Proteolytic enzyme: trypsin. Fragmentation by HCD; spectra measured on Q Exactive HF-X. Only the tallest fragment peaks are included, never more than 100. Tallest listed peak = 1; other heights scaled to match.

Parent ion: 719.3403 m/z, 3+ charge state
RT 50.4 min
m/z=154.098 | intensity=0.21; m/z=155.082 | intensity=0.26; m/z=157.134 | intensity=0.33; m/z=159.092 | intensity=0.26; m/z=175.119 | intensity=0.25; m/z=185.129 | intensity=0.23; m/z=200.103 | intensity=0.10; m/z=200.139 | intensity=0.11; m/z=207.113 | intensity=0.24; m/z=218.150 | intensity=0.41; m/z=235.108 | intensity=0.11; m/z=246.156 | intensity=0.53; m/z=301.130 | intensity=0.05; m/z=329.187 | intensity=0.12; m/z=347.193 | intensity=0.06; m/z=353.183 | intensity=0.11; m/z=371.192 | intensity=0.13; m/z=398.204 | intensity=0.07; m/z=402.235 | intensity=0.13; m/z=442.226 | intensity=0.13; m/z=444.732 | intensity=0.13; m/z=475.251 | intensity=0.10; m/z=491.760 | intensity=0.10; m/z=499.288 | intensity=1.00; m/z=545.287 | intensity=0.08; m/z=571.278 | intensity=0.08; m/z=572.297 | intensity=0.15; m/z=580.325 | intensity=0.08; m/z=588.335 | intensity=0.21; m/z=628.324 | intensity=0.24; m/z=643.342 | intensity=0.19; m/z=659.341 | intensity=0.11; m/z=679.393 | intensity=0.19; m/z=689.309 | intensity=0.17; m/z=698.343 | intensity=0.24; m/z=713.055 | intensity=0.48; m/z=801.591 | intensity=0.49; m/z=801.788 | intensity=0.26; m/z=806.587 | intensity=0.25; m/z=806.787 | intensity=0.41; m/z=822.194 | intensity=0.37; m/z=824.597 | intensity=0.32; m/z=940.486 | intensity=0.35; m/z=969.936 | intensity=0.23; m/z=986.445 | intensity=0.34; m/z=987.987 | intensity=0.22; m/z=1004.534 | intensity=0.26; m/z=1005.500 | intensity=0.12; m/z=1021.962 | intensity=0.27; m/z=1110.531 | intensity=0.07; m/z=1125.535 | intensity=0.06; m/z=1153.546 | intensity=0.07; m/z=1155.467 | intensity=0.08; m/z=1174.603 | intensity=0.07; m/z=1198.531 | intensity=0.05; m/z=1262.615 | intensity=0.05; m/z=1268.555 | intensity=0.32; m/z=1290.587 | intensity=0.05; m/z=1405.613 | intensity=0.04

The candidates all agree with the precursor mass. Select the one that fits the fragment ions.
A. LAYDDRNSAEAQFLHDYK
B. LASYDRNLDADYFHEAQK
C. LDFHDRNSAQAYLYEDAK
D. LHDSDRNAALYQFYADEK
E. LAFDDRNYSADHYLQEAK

E
The counts of b and y ions that match are 3 for A, 4 for B, 3 for C, 1 for D and 11 for E.

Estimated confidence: 99%
Identified fragments:
ion	m/z
a2+	157.134
b2+	185.129
y2-H2O+	200.139
y2+	218.150
y3+	347.193
internal-LQE-H2O	353.183
internal-LQE	371.192
internal-LQEA	442.226
y7++	444.732
y4+	475.251
y5+	588.335
b16++	969.936
y16++	986.445
y17++	1021.962
b11+	1268.555
b12+	1405.613